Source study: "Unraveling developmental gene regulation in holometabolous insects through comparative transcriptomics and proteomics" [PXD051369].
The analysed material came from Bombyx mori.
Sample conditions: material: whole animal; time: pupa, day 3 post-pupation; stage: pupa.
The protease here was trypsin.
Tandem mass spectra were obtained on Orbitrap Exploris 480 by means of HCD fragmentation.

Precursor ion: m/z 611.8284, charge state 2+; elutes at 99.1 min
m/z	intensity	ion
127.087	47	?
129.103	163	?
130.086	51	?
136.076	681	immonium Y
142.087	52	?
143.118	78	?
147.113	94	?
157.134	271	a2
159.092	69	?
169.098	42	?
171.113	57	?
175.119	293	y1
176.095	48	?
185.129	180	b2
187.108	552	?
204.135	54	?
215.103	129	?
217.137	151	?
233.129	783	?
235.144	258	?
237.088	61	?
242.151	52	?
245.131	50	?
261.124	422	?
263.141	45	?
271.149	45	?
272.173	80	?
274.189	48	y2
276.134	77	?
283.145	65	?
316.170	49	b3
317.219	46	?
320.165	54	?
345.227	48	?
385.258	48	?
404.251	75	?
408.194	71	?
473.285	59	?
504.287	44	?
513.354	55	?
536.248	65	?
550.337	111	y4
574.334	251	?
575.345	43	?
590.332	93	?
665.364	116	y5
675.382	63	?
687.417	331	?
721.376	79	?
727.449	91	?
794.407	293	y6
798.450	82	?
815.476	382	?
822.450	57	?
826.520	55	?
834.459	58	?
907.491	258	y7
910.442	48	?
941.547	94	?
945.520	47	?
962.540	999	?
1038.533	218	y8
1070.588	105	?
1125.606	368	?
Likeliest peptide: ALMLEDLYVR
Confidence in the match: 0.99
Formula: C55H91N13O16S
Calculated monoisotopic mass: 1221.6427 Da
Precursor mass error: -0.4 ppm
Share of listed intensity explained: 26%
Cleavages seen: 7 of 9
Taxon: Bombyx mori
Observed mass: 1221.642 Da
Another precursor seems to contribute: VYGALMWSLGK (2+, m/z 612.83): y1 147.113, y2 204.135, b2 263.141, y3 317.219, y4 404.251, b5 504.287, y5 590.332, y6 721.376, y7 834.459